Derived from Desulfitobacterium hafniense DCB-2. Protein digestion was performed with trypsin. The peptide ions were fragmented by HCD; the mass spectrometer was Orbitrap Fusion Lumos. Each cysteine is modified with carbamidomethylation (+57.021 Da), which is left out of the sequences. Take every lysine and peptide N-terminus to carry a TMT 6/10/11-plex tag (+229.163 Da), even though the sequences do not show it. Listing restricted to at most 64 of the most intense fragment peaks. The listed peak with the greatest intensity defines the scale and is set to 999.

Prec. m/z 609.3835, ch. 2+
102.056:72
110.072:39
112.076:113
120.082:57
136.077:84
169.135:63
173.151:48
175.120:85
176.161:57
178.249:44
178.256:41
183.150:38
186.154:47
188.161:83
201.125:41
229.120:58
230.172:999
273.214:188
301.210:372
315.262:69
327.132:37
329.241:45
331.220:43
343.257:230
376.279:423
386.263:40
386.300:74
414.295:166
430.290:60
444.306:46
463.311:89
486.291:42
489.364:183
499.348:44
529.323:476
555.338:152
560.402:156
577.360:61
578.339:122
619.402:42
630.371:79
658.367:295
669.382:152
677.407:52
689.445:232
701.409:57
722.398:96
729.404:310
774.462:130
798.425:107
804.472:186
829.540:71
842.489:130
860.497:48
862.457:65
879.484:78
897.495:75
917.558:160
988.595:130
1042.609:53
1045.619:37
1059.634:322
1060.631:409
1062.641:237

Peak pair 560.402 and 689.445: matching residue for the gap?
Observed 129.043, residue mass 129.043, matched to glutamate (E).

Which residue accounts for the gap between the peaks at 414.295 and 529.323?
The separation is 115.028, consistent with aspartate (D) at residue mass 115.027.

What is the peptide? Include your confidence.
AIDEALK
Match confidence: 0.99

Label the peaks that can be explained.
102.056	Imm-E
230.172	whole tag
273.214	a(1)
301.210	b(1)
376.279	y(1)
386.300	a(2)
414.295	b(2)
489.364	y(2)
529.323	b(3)
560.402	y(3)
630.371	a(4)
658.367	b(4)
689.445	y(4)
701.409	a(5)
729.404	b(5)
804.472	y(5)
842.489	b(6)
917.558	y(6)

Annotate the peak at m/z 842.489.
The signal at m/z 842.489 is annotated b(6): the first 6 residues (AIDEAL), charge 1+.

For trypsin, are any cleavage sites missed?
No.